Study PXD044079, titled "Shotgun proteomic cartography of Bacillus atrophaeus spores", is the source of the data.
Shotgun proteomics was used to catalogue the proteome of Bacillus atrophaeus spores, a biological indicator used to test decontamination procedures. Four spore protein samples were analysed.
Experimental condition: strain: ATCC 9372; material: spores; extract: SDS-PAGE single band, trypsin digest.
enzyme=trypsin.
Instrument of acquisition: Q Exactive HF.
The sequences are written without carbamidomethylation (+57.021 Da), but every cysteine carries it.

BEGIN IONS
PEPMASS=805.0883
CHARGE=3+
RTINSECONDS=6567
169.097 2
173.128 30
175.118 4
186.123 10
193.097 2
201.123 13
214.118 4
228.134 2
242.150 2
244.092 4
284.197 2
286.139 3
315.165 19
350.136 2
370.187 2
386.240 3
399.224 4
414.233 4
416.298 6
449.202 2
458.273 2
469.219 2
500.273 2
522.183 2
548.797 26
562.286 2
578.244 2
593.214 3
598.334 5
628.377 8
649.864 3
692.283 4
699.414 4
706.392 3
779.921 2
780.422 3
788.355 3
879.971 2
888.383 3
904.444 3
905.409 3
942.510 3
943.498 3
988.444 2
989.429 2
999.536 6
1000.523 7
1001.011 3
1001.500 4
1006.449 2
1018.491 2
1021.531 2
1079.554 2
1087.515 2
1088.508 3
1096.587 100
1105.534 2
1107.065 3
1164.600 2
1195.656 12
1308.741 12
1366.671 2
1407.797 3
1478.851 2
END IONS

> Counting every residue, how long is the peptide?
The peptide is 22 residues long.

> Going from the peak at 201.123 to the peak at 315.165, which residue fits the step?
They sit 114.042 apart, and that matches asparagine (N) (residue mass 114.043).

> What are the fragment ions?
175.118 [y1], 416.298 [y3], 628.377 [y5], 699.414 [y6], 942.510 [y8], 999.536 [y9], 500.273 [y9(2+)], 1096.587 [y10], 548.797 [y10(2+)], 1195.656 [y11], 598.334 [y11(2+)], 1308.741 [y12], 1407.797 [y13], 1478.851 [y14], 943.498 [y17(2+)], 1000.523 [y18(2+)], 1107.065 [y20(2+)], 201.123 [b2], 315.165 [b3], 414.233 [b4], 1006.449 [b9], 1079.554 [y10-17], 988.444 [b9-18], 989.429 [b9-17], 1087.515 [b10-18], 173.128 [a2], 386.240 [a4], 169.097 [AP internal], 186.123 [NV-28 internal], 214.118 [NV internal], 228.134 [IN internal], 244.092 [NE internal], 284.197 [AVL internal], 286.139 [DAV internal], 350.136 [YDA internal], 399.224 [DAVL internal], 449.202 [YDAV internal], 469.219 [PGGWA internal], 522.183 [NEYD internal]

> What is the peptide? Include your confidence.
- SINVNEYDAVLVPGGWAPDKLR: firm, 99%

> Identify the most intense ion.
For m/z 1096.587, the assignment is y10: the last 10 residues (PGGWAPDKLR), charge 1+.

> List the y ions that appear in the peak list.
y1, y3, y5, y6, y8, y9, y10, y11, y12, y13, y14, y17, y18 and y20.

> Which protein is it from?
DJ-1/PfpI domain-containing protein (BATR1942_13410, A0ABM5M0R4), residues 62 to 83.